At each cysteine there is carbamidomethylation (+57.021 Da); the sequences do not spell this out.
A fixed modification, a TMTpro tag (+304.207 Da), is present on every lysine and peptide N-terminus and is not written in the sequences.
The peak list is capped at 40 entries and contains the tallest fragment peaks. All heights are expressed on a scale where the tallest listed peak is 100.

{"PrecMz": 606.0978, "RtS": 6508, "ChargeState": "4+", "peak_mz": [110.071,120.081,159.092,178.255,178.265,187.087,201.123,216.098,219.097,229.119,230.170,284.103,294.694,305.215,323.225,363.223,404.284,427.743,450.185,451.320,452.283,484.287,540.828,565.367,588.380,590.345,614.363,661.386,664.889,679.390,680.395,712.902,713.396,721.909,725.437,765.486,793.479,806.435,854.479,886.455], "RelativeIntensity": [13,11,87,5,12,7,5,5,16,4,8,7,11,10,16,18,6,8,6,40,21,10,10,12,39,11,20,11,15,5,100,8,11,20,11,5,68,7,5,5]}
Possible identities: {"FLDLWNTFLLEHHK": "99%"}
Modified residues: only the fixed ones; Molecular formula: C104[13C]14H175N23[15N]4O27; Monoisotopic mass: 2420.3502 Da; Precursor mass error: +4.9 ppm; Bonds covered: 13 of 13; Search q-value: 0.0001; Measured neutral mass: 2420.362 Da; Residues the ladder does not order: none
Peak identities: b3+ (680.40), imm W (159.09), b4+ (793.48), y1+ (451.32), y2+ (588.38), b1+ (452.28), y7++ (614.36), y9++ (721.91), y3++ (363.22), y8++ (664.89), imm H (110.07), b2+ (565.37), imm F (120.08), y2++ (294.69), y9-NH3++ (713.40), y3+ (725.44), intact tag (305.22), y5++ (484.29), y6++ (540.83), y4++ (427.74), y9-H2O++ (712.90), y10-NH3++ (806.44), y4+ (854.48), int(LD-CO) (201.12), a4+ (765.49), int(NT) (216.10), int(LD) (229.12)

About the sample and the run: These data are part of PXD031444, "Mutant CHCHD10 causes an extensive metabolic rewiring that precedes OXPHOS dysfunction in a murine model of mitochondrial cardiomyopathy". Sample source (organism): Mus musculus. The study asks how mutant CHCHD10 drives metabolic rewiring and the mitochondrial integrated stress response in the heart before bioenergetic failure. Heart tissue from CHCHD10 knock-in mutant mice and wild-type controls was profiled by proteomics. Recorded for this sample: material: heart. The peptides come from proteins digested with trypsin. Data were collected with HCD fragmentation on Orbitrap Fusion Lumos.